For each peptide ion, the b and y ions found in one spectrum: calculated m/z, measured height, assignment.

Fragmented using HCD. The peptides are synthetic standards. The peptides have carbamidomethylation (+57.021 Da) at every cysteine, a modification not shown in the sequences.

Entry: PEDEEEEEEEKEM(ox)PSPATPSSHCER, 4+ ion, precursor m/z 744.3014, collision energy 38
175.119/0.091 y1
227.103/0.222 b2
301.129/0.041 y4^2+
304.162/0.055 y2
342.130/0.298 b3
344.645/0.065 y5^2+
388.161/0.060 y6^2+
436.688/0.444 y7^2+
464.192/0.142 y3
471.172/0.172 b4
487.211/0.092 y8^2+
571.256/0.090 y10^2+
600.215/0.166 b5
601.251/0.147 y4
663.288/0.075 y17^3+
688.283/0.215 y5
729.257/0.139 b6
751.786/0.064 b12^2+
775.315/0.317 y6
825.304/0.078 b13^2+
858.300/0.110 b7
872.368/1.000 y7
973.416/0.131 y8
987.343/0.075 b8
1044.453/0.101 y9
1116.385/0.052 b9
1141.505/0.272 y10
1325.590/0.072 y12

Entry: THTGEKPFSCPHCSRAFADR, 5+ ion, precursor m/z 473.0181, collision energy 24
175.119/0.126 y1
239.114/0.542 b2
328.156/0.050 y8^3+
340.162/0.083 b3
406.193/0.178 y10^3+
488.547/0.129 y12^3+
491.730/0.210 y8^2+
526.226/0.245 b5
537.570/0.186 y13^3+
560.259/0.120 y9^2+
569.921/1.000 y14^3+
608.786/0.238 y10^2+
612.619/0.086 y15^3+
654.321/0.151 b6
732.317/0.228 y12^2+
805.851/0.092 y13^2+

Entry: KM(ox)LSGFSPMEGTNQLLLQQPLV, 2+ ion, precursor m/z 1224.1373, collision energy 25
231.170/0.149 y2
328.223/1.000 y3
456.282/0.460 y4
584.340/0.198 y5
680.344/0.121 b6
697.424/0.188 y6
767.376/0.312 b7
875.929/0.098 b16^2+
932.471/0.137 b17^2+
996.500/0.200 b18^2+
1060.529/0.807 b19^2+
1165.598/0.242 b21^2+

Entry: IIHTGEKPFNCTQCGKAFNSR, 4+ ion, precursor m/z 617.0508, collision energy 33
175.119/0.200 y1
364.234/0.362 b3
390.212/0.178 y7^2+
470.227/0.157 y8^2+
523.262/0.405 y4
562.921/0.311 y14^3+
562.929/0.311 b14^3+
584.780/0.361 y10^2+
594.299/0.742 y5
605.619/0.228 y15^3+
664.795/0.238 y11^2+
667.640/0.306 y17^3+
701.323/1.000 y18^3+
721.817/0.413 y12^2+
747.009/0.665 y19^3+
779.416/0.388 y7
795.351/0.370 y13^2+
843.877/0.680 y14^2+
843.890/0.680 b14^2+
939.447/0.250 y8
1067.505/0.179 y9

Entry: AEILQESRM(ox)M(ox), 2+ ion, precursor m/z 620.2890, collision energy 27
166.053/0.068 y1
201.087/0.853 b2
313.089/0.115 y2
314.171/1.000 b3
407.165/0.127 y6^2+
427.255/0.189 b4
463.707/0.194 y7^2+
469.190/0.112 y3
520.249/0.155 y8^2+
537.766/0.012 b9^2+
555.314/0.052 b5
556.222/0.357 y4
584.770/0.012 y9^2+
684.356/0.040 b6
685.264/0.521 y5
771.388/0.008 b7
813.323/0.662 y6
926.407/0.404 y7
1039.491/0.096 y8
1074.525/0.024 b9
1168.534/0.002 y9

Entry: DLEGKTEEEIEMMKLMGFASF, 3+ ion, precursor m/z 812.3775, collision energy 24
166.086/0.715 y1
229.118/0.114 b2
253.118/1.000 y2
324.155/0.173 y3
358.161/0.095 b3
415.182/0.032 b4
451.709/0.024 b8^2+
471.224/0.032 y4
516.230/0.089 b9^2+
528.245/0.167 y5
543.277/0.029 b5
572.772/0.066 b10^2+
581.776/0.027 y10^2+
637.293/0.221 b11^2+
644.325/0.039 b6
659.286/0.063 y6
702.814/0.064 b12^2+
772.370/0.049 y7
773.368/0.049 b7
831.882/0.028 y14^2+
888.923/0.265 b15^2+
900.465/0.115 y8
902.410/0.085 b8
954.444/0.364 b16^2+
982.954/0.263 b17^2+
1031.453/0.357 b9
1039.486/0.088 y18^2+
1056.489/0.232 b18^2+
1092.007/0.335 b19^2+
1104.007/0.030 y19^2+
1135.523/0.149 b20^2+
1144.537/0.170 b10
1162.546/0.094 y10
1273.579/0.119 b11
1291.588/0.058 y11
1404.620/0.047 b12
1535.660/0.035 b13

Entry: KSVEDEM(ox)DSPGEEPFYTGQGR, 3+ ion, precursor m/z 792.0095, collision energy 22
232.140/0.026 y2
341.169/0.016 y6^2+
417.220/0.111 y4
444.245/0.034 b4
463.230/1.000 y8^2+
475.692/0.024 b8^2+
518.268/0.192 y5
519.208/0.051 b9^2+
527.751/0.102 y9^2+
596.245/0.037 b11^2+
660.767/0.221 b12^2+
669.310/0.471 y12^2+
681.331/0.171 y6
688.315/0.049 b6
712.826/0.030 y13^2+
725.288/0.472 b13^2+
773.814/0.053 b14^2+
828.400/0.097 y7
847.349/0.051 b15^2+
925.453/0.924 y8
928.880/0.067 b16^2+
950.377/0.066 b8
979.404/0.054 b17^2+
1037.409/0.417 b9
1054.495/0.398 y9
1183.538/0.029 y10
1191.483/0.034 b11
1240.559/0.035 y11
1320.526/0.090 b12
1337.612/0.046 y12
1449.569/0.280 b13

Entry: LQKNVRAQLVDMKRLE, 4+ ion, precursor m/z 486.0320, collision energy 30
148.060/0.427 y1
242.150/0.225 b2
261.145/0.015 y2
273.174/0.051 y4^2+
338.694/0.947 y5^2+
370.245/0.023 b3
396.208/0.061 y6^2+
405.751/0.036 b7^2+
417.246/0.145 y3
445.742/0.029 y7^2+
469.780/0.115 b8^2+
486.613/0.190 y12^3+
502.284/0.022 y8^2+
524.628/0.113 y13^3+
526.322/0.130 b9^2+
545.341/0.312 y4
566.313/0.027 y9^2+
567.326/1.000 y14^3+
610.012/0.118 y15^3+
633.370/0.211 b11^2+
676.381/0.065 y5
729.417/0.027 y12^2+
786.438/0.114 y13^2+
791.408/0.165 y6
810.494/0.030 b7

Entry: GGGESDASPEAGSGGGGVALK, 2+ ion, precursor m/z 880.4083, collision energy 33
115.050/0.026 b2
147.113/0.068 y1
172.072/0.044 b3
260.197/0.059 y2
301.114/0.100 b4
331.234/0.125 y3
388.146/0.104 b5
430.302/0.025 y4
487.324/0.052 y5
503.173/0.066 b6
544.345/0.066 y6
550.291/0.091 y13^2+
574.210/0.078 b7
593.807/0.018 y14^2+
601.367/0.082 y7
658.388/0.142 y8
661.242/0.080 b8
745.420/0.089 y9
758.295/0.007 b9
802.442/0.294 y10
873.479/0.254 y11
887.338/0.014 b10
958.375/0.014 b11
1002.521/0.072 y12
1099.574/1.000 y13
1186.606/0.305 y14
1257.643/0.101 y15
1372.670/0.061 y16
1459.702/0.042 y17

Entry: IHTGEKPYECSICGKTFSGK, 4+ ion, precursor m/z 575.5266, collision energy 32
147.113/0.137 y1
204.134/0.111 y2
251.150/1.000 b2
291.166/0.152 y3
334.192/0.047 y6^2+
352.198/0.113 b3
362.703/0.043 y7^2+
438.235/0.145 y4
442.718/0.192 y8^2+
499.260/0.072 y9^2+
528.261/0.040 b9^2+
538.262/0.117 b5
539.282/0.325 y5
545.250/0.251 y14^3+
587.948/0.063 y15^3+
622.792/0.167 y11^2+
649.969/0.154 y17^3+
651.793/0.113 b11^2+
666.357/0.041 b6
667.377/0.077 y6
683.652/0.663 y18^3+
687.313/0.217 y12^2+
699.324/0.040 b18^3+
708.335/0.038 b12^2+
724.399/0.379 y7
729.338/0.066 y19^3+
768.845/0.167 y13^2+
817.371/0.599 y14^2+
881.419/0.063 y15^2+
884.429/0.628 y8
974.451/0.053 y17^2+
997.514/0.105 y9
1084.546/0.089 y10
1244.576/0.065 y11
1373.619/0.044 y12

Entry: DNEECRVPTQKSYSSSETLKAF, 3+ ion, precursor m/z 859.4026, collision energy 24
166.086/0.075 y1
230.077/0.161 b2
237.123/0.296 y2
359.120/0.085 b3
365.218/0.483 y3
452.185/0.028 b7^2+
478.302/0.095 y4
488.162/0.056 b4
500.711/0.028 b8^2+
551.235/0.037 b9^2+
579.350/0.080 y5
615.264/0.096 b10^2+
674.343/0.073 y12^2+
679.312/0.125 b11^2+
708.393/0.032 y6
722.828/0.359 b12^2+
738.372/0.038 y13^2+
837.423/0.282 y15^2+
847.876/0.078 b14^2+
886.957/0.036 y16^2+
891.392/0.090 b15^2+
903.362/0.793 b7
969.489/0.221 y9
999.429/0.248 b17^2+
1045.023/0.103 y18^2+
1049.953/0.470 b18^2+
1101.463/0.125 b9
1106.495/1.000 b19^2+
1109.544/0.066 y19^2+
1132.552/0.115 y10
1170.542/0.307 b20^2+
1174.065/0.068 y20^2+
1219.584/0.220 y11
1229.521/0.233 b10
1347.679/0.034 y12

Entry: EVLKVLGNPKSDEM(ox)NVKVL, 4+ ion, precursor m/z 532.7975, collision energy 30
132.102/1.000 y1
229.118/0.255 b2
231.170/0.303 y2
359.265/0.870 y3
360.210/0.113 y6^2+
425.892/0.055 y11^3+
458.334/0.301 y4
569.366/0.078 b5
572.377/0.484 y5
583.351/0.052 b11^2+
596.329/0.103 y16^3+
634.024/0.169 y17^3+
638.334/0.280 y11^2+
640.864/0.131 b12^2+
666.363/0.214 b18^3+
682.450/0.061 b6
695.356/0.044 y12^2+
705.385/0.253 b13^2+
719.412/0.072 y6
723.867/0.107 y13^2+
778.903/0.085 b14^2+
780.409/0.095 y14^2+
829.943/0.127 y15^2+
835.925/0.116 b15^2+
885.459/0.100 b16^2+

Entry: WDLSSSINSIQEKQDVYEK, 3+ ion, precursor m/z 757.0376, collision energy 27
147.113/0.180 y1
276.155/0.084 y2
302.114/0.650 b2
415.198/0.165 b3
439.219/0.103 y3
538.287/0.069 y4
640.330/0.062 y10^2+
740.868/0.281 y12^2+
781.373/0.068 y6
797.410/0.175 y13^2+
840.926/0.333 y14^2+
866.413/0.069 b15^2+
884.442/0.657 y15^2+
909.468/0.081 y7
927.958/1.000 y16^2+
984.500/0.787 y17^2+
1042.013/0.511 y18^2+
1166.569/0.091 y9

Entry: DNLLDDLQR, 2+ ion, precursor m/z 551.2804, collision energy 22
175.119/0.067 y1
230.077/0.724 b2
303.178/0.065 y2
343.161/0.614 b3
380.203/0.011 y6^2+
416.262/0.055 y3
436.745/0.119 y7^2+
456.245/0.155 b4
493.767/0.016 y8^2+
531.289/0.143 y4
571.272/0.027 b5
646.315/1.000 y5
686.299/0.014 b6
759.400/0.874 y6
799.383/0.014 b7
872.484/0.255 y7
927.442/0.009 b8